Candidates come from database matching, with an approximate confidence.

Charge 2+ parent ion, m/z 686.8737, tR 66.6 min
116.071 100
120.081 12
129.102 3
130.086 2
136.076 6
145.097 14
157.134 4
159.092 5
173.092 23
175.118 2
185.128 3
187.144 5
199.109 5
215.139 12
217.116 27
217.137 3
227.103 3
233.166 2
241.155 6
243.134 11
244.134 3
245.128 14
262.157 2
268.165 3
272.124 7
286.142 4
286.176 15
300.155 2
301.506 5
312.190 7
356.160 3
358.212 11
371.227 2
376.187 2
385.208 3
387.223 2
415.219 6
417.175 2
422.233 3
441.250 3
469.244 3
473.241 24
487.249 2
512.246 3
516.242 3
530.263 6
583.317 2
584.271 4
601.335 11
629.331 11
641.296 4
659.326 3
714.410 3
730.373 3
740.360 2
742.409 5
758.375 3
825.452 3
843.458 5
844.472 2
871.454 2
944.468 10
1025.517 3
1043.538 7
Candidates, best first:
1) TAIEPFLDGVLTP [99%]
PTMs: none
Formula: C64H101N13O20
Monoisotopic mass: 1371.7286 Da
Bonds covered: 8 of 12
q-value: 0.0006
Observed mass: 1371.733 Da
Stretches of unproven order: T1-A2, P5-F6, L7-G9
Annotated peaks:
116.071 y1
120.081 imm(F)
145.097 a2
157.134 internal-AI-CO
173.092 b2
185.128 internal-AI
187.144 internal-LT-CO
199.109 y2-H2O
215.139 internal-LT
217.116 y2
227.103 internal-EP
243.134 internal-IE
245.128 internal-PF
268.165 b3-H2O
272.124 internal-DGV
286.142 internal-LDG
286.176 b3
312.190 y3-H2O
358.212 internal-PFL
371.227 internal-GVLT
376.187 internal-FLD
385.208 internal-LDGV
387.223 a4
415.219 b4
473.241 internal-PFLD
530.263 internal-PFLDG
583.317 y6-H2O
629.331 internal-PFLDGV
714.410 y7
843.458 y8-H2O
944.468 b9
1025.517 b10-H2O
1043.538 b10

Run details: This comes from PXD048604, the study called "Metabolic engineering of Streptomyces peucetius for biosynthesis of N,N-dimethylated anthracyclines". This one is from Streptomyces peucetius subsp. caesius. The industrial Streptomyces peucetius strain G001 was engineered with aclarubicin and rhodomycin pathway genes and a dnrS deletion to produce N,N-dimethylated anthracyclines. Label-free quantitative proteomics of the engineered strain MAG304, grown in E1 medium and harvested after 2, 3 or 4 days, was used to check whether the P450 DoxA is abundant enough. Proteins were digested with trypsin. Fragmentation by HCD; spectra measured on Q Exactive HF.